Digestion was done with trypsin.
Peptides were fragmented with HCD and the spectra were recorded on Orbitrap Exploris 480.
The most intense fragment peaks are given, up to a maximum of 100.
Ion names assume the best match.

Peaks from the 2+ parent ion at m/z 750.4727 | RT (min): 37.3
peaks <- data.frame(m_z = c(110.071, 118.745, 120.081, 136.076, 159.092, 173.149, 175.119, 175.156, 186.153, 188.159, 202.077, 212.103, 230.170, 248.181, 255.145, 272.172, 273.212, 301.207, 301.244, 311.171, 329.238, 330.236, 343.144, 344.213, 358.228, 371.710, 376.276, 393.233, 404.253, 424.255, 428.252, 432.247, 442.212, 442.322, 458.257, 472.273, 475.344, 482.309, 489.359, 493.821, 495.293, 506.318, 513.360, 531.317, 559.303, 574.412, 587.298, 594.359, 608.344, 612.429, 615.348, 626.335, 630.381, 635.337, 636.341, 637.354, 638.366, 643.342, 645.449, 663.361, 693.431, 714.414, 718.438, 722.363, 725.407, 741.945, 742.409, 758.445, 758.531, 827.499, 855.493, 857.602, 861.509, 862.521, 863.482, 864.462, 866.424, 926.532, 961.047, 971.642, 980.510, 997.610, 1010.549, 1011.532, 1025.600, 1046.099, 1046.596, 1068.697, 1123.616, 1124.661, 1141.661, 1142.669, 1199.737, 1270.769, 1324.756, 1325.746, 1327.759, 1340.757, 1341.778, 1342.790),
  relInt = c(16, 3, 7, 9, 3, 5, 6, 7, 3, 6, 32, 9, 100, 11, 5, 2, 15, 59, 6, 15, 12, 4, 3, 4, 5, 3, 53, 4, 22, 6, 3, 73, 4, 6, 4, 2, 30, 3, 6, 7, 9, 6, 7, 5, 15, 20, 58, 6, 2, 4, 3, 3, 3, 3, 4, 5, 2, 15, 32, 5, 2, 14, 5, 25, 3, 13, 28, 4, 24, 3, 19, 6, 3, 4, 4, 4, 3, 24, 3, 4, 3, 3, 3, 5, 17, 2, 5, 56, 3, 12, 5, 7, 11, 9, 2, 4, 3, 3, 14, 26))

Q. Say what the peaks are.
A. 376.28 (y1 +K(tmt)), 475.34 (y2 +V), 574.41 (y3 +V), 645.45 (y4 +A), 758.53 (y5 +I), 857.60 (y6 +V), 971.64 (y7 +N), 1068.70 (y8 +P), 1199.74 (y9 +M), 301.21 (b1 +(tmt)-A), 432.25 (b2 +M), 643.34 (b4 +PN), 742.41 (b5 +V), 855.49 (b6 +I), 926.53 (b7 +A), 1025.60 (b8 +V), 1124.66 (b9 +V), 273.21 (a1), 404.25 (a2), 615.35 (a4), 714.41 (a5), 827.50 (a6), 997.61 (a8), 212.10 (int. PN), 311.17 (int. PNV), 343.14 (int. MPN), 424.26 (int. PNVI), 442.21 (int. MPNV), 495.29 (int. PNVIA), 594.36 (int. PNVIAV), 230.17 (intact tag)

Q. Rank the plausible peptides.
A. (tmt)-AMPNVIAVVK(tmt) [firm]

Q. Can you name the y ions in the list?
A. y1, y2, y3, y4, y5, y6, y7, y8 and y9.

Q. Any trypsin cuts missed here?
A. No missed cleavages.